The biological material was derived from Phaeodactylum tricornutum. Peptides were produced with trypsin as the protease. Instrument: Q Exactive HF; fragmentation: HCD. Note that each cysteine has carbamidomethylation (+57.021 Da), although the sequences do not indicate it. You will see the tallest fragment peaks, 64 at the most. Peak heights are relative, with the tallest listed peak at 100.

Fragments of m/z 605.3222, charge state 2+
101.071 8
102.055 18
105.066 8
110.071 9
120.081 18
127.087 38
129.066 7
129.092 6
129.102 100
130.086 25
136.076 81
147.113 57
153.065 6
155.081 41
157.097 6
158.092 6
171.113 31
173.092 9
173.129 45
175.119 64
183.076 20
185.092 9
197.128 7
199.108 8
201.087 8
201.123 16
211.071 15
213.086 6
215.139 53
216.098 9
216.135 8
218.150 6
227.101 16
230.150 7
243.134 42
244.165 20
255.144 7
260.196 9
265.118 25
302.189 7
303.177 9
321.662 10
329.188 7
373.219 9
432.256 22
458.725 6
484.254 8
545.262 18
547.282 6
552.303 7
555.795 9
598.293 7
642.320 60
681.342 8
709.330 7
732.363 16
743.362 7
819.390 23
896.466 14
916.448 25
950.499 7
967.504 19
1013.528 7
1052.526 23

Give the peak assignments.
y1 147.11; y2 260.20; y4 552.30; y5 681.34; y7 896.47; y8 967.50; y8^2+ 484.25; b2 243.13; y1-H2O 129.10; y1-NH3 130.09; a2 215.14; E immonium 102.06; Y immonium 136.08

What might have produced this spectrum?
* LEASKEEYLK | secure
Likely also present: YEPSNADGLSR (2+, m/z 604.78): y1 175.12; y4 432.26; y5 547.28; y7 732.36; y8 819.39; y9 916.45